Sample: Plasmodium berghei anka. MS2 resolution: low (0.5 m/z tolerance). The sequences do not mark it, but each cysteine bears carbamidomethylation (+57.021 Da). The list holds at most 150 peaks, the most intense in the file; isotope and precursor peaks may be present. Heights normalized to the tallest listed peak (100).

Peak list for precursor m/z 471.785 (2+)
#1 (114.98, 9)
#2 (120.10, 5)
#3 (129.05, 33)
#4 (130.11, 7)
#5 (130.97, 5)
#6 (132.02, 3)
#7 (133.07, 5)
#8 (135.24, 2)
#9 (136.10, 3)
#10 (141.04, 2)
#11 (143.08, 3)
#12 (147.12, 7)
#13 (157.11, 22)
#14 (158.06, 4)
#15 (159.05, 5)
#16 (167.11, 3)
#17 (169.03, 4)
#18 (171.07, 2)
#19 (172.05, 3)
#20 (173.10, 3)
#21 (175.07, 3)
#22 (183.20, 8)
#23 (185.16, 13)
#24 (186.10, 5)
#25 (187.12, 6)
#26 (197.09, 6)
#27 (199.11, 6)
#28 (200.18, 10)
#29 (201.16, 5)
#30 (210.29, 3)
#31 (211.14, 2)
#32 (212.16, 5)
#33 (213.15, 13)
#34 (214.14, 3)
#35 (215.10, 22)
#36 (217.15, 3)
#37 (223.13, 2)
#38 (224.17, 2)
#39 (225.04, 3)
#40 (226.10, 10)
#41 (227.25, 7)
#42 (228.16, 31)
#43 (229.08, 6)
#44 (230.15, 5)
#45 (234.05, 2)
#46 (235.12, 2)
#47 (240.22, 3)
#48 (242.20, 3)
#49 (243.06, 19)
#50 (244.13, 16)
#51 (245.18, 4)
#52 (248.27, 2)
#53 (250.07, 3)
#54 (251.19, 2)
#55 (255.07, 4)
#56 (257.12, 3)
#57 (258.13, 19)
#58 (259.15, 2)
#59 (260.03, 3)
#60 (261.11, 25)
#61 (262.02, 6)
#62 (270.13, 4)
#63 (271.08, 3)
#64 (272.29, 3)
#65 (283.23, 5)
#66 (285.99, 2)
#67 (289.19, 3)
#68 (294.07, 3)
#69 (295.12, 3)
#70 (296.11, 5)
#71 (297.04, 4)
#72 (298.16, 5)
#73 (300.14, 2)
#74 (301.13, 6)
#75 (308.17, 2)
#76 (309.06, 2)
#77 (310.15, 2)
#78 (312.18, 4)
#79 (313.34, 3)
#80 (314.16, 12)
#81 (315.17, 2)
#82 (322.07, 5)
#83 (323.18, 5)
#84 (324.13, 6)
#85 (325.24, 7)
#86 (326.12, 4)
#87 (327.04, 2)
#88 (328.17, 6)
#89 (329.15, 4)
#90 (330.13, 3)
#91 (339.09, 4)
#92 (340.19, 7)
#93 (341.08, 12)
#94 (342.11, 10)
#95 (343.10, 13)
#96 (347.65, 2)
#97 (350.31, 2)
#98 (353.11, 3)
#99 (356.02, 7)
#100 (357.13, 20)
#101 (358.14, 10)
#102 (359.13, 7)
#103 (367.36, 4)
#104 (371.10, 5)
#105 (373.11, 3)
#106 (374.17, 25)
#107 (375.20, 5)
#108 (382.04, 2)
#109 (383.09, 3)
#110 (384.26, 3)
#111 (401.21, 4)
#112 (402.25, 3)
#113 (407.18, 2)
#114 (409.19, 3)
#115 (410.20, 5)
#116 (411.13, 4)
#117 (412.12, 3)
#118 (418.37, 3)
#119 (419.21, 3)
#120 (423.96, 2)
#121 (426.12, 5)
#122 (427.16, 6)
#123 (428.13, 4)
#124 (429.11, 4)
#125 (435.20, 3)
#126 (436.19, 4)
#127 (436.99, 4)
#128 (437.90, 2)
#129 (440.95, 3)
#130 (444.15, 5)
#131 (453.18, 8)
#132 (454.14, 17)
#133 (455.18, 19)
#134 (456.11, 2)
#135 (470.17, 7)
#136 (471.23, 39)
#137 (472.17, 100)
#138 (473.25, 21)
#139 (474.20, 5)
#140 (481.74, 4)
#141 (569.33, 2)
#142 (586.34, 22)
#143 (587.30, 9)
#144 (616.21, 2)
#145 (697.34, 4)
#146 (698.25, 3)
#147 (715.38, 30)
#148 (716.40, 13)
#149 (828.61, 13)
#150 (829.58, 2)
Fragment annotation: 129.05: y1-H2O, 228.16: b2, 715.38: y6, 261.11: y2, 374.17: y3, 243.06: y2-H2O, 454.14: b4, 828.61: y7, 716.40: y6 isotope, 341.08: b3, 200.18: a2, 147.12: y1, 324.13: b3-NH3, 323.18: b3-H2O, 375.20: y3 isotope, 569.33: b5, 829.58: y7 isotope
Putative peptide: NILIN[+0.9840]LNK (highly likely, 95%)
Molecular formula: C42H75N11O13
Order taken from the database: none